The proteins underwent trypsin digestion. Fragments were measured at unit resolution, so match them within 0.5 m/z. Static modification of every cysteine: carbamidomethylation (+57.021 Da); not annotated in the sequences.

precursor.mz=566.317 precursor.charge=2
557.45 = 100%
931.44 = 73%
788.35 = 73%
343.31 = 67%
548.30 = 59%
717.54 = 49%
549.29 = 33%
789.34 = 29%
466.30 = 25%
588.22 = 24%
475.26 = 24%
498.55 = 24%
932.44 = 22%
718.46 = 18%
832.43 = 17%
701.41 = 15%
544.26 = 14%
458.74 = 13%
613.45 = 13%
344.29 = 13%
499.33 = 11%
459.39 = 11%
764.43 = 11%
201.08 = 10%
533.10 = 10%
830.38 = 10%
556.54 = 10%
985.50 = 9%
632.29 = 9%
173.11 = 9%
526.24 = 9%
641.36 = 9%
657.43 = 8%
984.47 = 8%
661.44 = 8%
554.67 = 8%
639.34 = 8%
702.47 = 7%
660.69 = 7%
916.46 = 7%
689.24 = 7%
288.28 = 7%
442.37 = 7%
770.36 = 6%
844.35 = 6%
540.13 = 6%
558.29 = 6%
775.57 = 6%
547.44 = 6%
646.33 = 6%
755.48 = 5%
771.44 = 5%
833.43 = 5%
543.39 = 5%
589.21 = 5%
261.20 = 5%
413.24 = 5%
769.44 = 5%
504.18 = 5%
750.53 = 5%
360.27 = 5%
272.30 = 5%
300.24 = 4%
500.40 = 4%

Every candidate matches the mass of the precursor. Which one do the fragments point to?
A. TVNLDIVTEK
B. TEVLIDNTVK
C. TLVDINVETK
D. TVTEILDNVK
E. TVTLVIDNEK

Choice D, TVTEILDNVK.

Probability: 99%
Marked peaks:
* 360.27 = y3 +NVK
* 475.26 = y4 +D
* 588.22 = y5 +L
* 701.41 = y6 +I
* 830.38 = y7 +E
* 931.44 = y8 +T
* 466.30 = y8++
* 201.08 = b2 +TV
* 544.26 = b5 +TEI
* 657.43 = b6 +L
* 985.50 = b9 +DNV
* 413.24 = b4-H2O
* 526.24 = b5-H2O
* 639.34 = b6-H2O
* 173.11 = a2
* 557.45 = precursor-H2O++
* 589.21 = y5 isotope
* 702.47 = y6 isotope
* 932.44 = y8 isotope